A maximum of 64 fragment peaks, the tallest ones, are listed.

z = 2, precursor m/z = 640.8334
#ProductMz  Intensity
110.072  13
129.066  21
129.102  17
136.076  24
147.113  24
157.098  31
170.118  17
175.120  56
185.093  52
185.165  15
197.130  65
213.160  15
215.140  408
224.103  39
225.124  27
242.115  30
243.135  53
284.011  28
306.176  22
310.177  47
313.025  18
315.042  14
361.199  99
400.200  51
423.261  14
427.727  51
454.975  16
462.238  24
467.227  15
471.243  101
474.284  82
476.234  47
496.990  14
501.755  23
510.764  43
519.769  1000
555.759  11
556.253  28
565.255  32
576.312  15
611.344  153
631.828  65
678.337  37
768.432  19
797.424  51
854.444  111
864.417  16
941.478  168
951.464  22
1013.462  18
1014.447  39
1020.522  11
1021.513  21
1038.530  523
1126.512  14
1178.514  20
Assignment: EIPSGWHLWR (99%)
Molecular formula: C61H85N17O14
Precursor mass error: +4.7 ppm
Neutral mass: 1279.652 Da
Annotated peaks:
175.120 y1
361.199 y2
474.284 y3
611.344 y4
797.424 y5
854.444 y6
427.727 y6^2
941.478 y7
471.243 y7^2
1038.530 y8
519.769 y8^2
576.312 y9^2
243.135 b2
462.238 y7-H2O^2
1020.522 y8-H2O
1021.513 y8-NH3
510.764 y8-H2O^2
225.124 b2-H2O
215.140 a2
631.828 precursor-H2O^2
157.098 int(PS-CO)
185.093 int(PS)
224.103 int(PSG-H2O)
242.115 int(PSG)
565.255 int(PSGWH)
678.337 int(PSGWHL)
110.072 imm(H)

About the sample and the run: Species: Homo sapiens. Proteolytic enzyme: trypsin. Spectra were acquired by HCD fragmentation.